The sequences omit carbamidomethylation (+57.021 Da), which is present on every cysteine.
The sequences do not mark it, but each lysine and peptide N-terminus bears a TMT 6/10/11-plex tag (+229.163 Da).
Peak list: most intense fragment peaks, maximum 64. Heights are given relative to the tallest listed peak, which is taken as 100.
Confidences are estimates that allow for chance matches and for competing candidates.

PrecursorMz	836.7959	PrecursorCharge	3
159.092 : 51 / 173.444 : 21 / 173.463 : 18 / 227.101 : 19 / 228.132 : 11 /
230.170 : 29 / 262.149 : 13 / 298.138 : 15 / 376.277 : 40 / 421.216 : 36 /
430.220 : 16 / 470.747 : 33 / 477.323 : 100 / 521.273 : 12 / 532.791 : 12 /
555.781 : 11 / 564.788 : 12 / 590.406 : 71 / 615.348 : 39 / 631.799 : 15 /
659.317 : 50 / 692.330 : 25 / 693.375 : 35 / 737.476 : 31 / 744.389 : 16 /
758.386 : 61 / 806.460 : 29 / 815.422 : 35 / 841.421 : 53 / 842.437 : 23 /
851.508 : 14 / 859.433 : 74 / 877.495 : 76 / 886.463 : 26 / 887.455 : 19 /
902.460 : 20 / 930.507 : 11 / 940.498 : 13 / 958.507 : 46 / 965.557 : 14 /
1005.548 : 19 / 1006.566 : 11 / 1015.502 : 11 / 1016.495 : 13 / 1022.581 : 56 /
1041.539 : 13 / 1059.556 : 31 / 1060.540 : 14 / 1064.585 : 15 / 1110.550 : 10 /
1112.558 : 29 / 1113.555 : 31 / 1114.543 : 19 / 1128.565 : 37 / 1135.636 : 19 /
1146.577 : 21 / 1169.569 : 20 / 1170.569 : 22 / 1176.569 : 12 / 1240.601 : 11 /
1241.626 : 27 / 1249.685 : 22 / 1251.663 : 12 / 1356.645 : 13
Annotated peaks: y_1 376.277 | y_2 477.323 | y_3 590.406 | y_4 737.476 | y_5 851.508 | y_6 965.557 | y_7 1022.581 | b_4 659.317 | b_5 758.386 | b_6 859.433 | b_7 958.507 | b_8 1059.556 | b_9 1146.577 | y_7-NH3 1005.548 | b_6-H2O 841.421 | b_7-H2O 940.498 | b_8-H2O 1041.539 | b_9-H2O 1128.565 | a_7 930.507 | int IN 228.132 | tag ion 230.170
Interpretation: ANEDVTVTSINLGNNFITK
ID confidence: almost certain, 99%
Other possibilities: none
PTMs: only the fixed ones | Elemental formula: C104[13C]8H184N26[15N]2O36 | Share of listed intensity explained: 46% | Residues whose order the peaks leave open: A1-D4, I10-L12

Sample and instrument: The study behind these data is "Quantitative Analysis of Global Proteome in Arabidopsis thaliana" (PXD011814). In terms of species, the sample is from Arabidopsis thaliana. Conditions of this sample: material: seedling. enzyme=trypsin. Peptides were fragmented with HCD and the spectra were recorded on Q Exactive.